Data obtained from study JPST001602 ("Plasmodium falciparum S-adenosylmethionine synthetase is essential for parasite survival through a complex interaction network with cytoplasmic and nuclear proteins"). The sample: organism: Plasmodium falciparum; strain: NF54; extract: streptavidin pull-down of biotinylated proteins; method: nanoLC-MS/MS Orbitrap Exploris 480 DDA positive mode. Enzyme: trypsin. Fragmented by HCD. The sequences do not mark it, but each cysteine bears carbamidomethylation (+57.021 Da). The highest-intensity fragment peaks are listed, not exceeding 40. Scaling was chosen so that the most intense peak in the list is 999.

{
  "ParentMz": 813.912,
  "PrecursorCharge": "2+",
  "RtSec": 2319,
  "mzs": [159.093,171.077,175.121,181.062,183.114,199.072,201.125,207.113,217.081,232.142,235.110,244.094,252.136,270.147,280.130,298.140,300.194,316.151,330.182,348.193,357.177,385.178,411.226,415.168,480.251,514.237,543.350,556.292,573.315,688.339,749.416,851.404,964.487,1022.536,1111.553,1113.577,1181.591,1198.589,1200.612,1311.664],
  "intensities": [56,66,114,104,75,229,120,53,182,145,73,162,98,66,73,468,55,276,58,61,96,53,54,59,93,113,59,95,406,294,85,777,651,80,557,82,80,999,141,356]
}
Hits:
1) ESVLSFLYDQNVGR | confident
Modified residues: none
Theoretical neutral mass: 1625.8049 Da
Intensity explained: 82%
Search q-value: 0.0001
Precursor neutral mass: 1625.809 Da
Residues the ladder does not order: E1-S2, Q10-V12
Matched peaks: y1+ = 175.121, LS-H2O internal = 183.114, b2-H2O+ = 199.072, LS internal = 201.125, SF-CO internal = 207.113, b2+ = 217.081, y2+ = 232.142, SF internal = 235.110, DQ internal = 244.094, b3-H2O+ = 298.140, SVL internal = 300.194, b3+ = 316.151, LSF-H2O internal = 330.182, LSF internal = 348.193, b4-H2O+ = 411.226, y5-NH3+ = 556.292, y5+ = 573.315, y6+ = 688.339, y7+ = 851.404, y8+ = 964.487, y9+ = 1111.553, y10+ = 1198.589, y11+ = 1311.664